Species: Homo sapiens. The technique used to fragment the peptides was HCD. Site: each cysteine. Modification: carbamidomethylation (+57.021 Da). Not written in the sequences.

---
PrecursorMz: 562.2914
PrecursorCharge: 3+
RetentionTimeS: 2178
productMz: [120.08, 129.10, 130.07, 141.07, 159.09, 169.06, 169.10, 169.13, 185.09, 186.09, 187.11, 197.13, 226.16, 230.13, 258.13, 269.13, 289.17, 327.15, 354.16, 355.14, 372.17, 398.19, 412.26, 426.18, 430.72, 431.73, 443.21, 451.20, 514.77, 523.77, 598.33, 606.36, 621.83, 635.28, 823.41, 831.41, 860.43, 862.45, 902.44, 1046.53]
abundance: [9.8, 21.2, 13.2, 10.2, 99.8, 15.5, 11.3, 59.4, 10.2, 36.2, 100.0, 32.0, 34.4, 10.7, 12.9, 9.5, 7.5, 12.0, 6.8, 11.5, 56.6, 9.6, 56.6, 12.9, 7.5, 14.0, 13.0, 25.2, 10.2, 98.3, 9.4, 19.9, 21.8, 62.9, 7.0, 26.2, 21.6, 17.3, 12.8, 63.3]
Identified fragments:
mz,ion
187.11,y2
412.26,y4
862.45,y8
431.73,y8(2+)
1046.53,y10
523.77,y10(2+)
621.83,y12(2+)
186.09,b2
372.17,b3
443.21,b4
823.41,b8
169.10,y2-H2O
514.77,y10-H2O(2+)
169.06,b2-NH3
354.16,b3-H2O
355.14,b3-NH3
426.18,b4-NH3
169.13,PV-CO internal
185.09,PS internal
197.13,PV internal
226.16,PK internal
230.13,WA-CO internal
258.13,WA internal
451.20,PTHD internal
635.28,PSPTHD internal
159.09,imm(W)
Putative peptide: ANWAPVPSPTHDPKPA
Estimated confidence: 90%
Mods: none
Molecular formula: C77H113N21O22
Theoretical neutral mass: 1683.8369 Da
Explained intensity: 83%
Cleavages seen: 7 of 15
Protein's organism: Homo sapiens
Precursor neutral mass: 1683.852 Da